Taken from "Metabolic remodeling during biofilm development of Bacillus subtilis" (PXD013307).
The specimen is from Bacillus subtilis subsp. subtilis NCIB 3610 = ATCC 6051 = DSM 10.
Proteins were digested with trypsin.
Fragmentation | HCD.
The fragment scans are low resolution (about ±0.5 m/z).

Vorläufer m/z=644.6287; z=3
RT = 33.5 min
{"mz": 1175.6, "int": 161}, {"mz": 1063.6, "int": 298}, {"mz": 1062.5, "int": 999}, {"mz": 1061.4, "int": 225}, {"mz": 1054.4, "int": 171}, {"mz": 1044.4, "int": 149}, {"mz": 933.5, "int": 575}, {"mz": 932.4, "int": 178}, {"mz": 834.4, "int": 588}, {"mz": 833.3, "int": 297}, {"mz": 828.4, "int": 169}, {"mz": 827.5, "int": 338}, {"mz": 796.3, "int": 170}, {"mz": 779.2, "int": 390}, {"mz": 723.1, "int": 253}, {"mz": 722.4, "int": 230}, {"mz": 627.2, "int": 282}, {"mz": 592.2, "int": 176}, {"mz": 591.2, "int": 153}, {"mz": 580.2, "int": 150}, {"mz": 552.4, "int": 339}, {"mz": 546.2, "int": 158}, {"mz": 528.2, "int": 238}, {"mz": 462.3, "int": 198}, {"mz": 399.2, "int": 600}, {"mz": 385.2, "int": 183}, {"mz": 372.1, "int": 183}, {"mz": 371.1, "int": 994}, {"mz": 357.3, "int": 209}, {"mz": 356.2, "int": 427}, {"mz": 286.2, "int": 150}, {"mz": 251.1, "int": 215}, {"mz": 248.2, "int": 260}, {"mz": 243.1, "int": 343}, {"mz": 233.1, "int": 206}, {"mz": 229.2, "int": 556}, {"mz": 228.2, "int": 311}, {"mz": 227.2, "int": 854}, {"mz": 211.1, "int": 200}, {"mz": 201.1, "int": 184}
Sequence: YDPLC[Carbamidomethyl]TKEESEELYR
P(correct): 99%
Close rivals: n/a
Chemical formula: C83H126N20O31S
Theoretical neutral mass: 1930.8619 Da
Error: +1.2 ppm
Bond coverage: 6 of 14
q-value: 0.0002
Protein match: Putative hydrolase MhqD (mhqD, O34842)
Location: 149-163
Organism: Bacillus subtilis
Measured neutral mass: 1930.864 Da
Annotated peaks: 251.1 is a2; 528.2 is y8^2; 552.4 is y13^3; 580.2 is y4; 592.2 is y9^2; 722.4 is y11^2 or a6; 779.2 is y12^2; 796.3 is y6; 827.5 is y13^2; 1054.4 is y8